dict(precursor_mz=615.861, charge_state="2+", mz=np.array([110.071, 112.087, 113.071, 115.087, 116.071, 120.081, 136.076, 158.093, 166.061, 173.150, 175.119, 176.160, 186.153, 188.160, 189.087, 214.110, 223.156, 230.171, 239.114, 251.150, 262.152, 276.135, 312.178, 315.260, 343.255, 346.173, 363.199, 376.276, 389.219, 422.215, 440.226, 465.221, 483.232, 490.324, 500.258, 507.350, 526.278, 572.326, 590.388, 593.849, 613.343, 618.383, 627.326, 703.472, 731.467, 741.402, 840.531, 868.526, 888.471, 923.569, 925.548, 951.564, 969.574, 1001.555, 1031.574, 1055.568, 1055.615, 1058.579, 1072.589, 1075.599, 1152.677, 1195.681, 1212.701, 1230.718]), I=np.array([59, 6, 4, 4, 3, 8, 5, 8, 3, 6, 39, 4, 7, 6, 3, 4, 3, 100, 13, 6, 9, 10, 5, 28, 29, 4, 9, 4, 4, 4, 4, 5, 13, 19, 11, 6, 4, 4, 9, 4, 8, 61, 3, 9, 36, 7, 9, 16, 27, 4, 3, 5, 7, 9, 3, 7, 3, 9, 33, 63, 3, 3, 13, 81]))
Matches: {"(+229.16)-IFQIHTSR": "99%"}
Explained intensity: 74%; Backbone bonds with an ion: 7 of 7; Taxon: Homo sapiens; Measured neutral mass: 1229.707 Da; Order taken from the database: none
Annotated peaks:
| m/z | ion |
|---|---|
| 110.071 | H immonium |
| 112.087 | R-NH3 immonium |
| 120.081 | F immonium |
| 158.093 | y1-NH3 |
| 175.119 | y1 |
| 189.087 | int(TS) |
| 223.156 | int(IH-CO) |
| 230.171 | whole tag |
| 239.114 | int(HT) |
| 251.150 | int(IH) |
| 262.152 | y2 |
| 276.135 | int(FQ) |
| 315.260 | a1 |
| 343.255 | b1 |
| 346.173 | y3-NH3 |
| 363.199 | y3 |
| 389.219 | int(FQI) |
| 483.232 | y4-NH3 |
| 490.324 | b2 |
| 500.258 | y4 |
| 526.278 | int(FQIH) |
| 590.388 | a3 |
| 613.343 | y5 |
| 618.383 | b3 |
| 703.472 | a4 |
| 731.467 | b4 |
| 741.402 | y6 |
| 840.531 | a5 |
| 868.526 | b5 |
| 888.471 | y7 |
| 951.564 | b6-H2O |
| 969.574 | b6 |
| 1230.718 | parent |

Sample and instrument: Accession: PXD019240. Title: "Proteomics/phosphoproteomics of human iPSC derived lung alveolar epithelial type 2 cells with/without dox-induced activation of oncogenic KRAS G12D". The biological source of the sample is Homo sapiens. Sample details: strain: iPSC line with NKX2-1 GFP and SFTPC tdTomato reporters; material: iPSC-derived alveolar epithelial type 2 cells; genotype: doxycycline-inducible KRAS G12D in AAVS1; extract: whole proteome; tmt mix: doxycycline vs vehicle. Proteolytic enzyme: trypsin. Instrument: Q Exactive HF-X. Fragment m/z values are singly charged equivalents where a charge could be assigned, and as recorded otherwise.